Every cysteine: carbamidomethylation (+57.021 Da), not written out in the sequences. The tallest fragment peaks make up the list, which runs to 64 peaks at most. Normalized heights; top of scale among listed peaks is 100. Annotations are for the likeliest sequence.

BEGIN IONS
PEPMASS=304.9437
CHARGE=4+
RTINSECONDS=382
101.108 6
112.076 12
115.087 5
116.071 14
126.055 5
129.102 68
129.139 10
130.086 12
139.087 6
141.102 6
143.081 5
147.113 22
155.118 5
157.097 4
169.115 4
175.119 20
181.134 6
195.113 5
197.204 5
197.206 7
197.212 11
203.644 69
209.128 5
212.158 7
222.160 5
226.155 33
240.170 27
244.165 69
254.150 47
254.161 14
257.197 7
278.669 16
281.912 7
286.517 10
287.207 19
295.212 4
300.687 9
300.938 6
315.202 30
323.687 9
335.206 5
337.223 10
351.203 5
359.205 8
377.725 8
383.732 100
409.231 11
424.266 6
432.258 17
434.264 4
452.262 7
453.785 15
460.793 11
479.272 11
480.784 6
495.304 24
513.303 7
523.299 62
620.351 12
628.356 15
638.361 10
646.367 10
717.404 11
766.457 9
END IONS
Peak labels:
m/z 147.113: y_1 +K
m/z 244.165: y_2 +P
m/z 315.202: y_3 +A
m/z 513.303: y_5 +PT
m/z 335.206: y_6^2+ +R
m/z 766.457: y_7 +P
m/z 383.732: y_7^2+
m/z 432.258: y_8^2+ +P
m/z 480.784: y_9^2+ +P
m/z 257.197: b_2 +KK
m/z 129.102: b_2^2+
m/z 226.155: b_4^2+ +PP
m/z 130.086: y_1-NH3
m/z 240.170: b_2-NH3
m/z 337.223: b_3-NH3
m/z 169.115: b_3-NH3^2+
m/z 101.108: a_1
m/z 300.687: parent-NH3^4+
m/z 195.113: int. PP
m/z 254.161: int. PR
m/z 452.262: int. PRPT
m/z 523.299: int. PRPTA
m/z 620.351: int. PPRPTA
m/z 646.367: int. PPPRPT
m/z 300.938: parent-NH3^4+ 13C
Leading candidate: KKPPPRPTAPK [near certain, 99%]
Theoretical neutral mass: 1215.7452 Da; Intensity explained: 55%; Backbone bonds with an ion: 8 of 10

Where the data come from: The sample under study is from Homo sapiens. The sample: strain: HEK293; material: cells; fraction: 04. Digestion: trypsin. The method of fragmentation was HCD.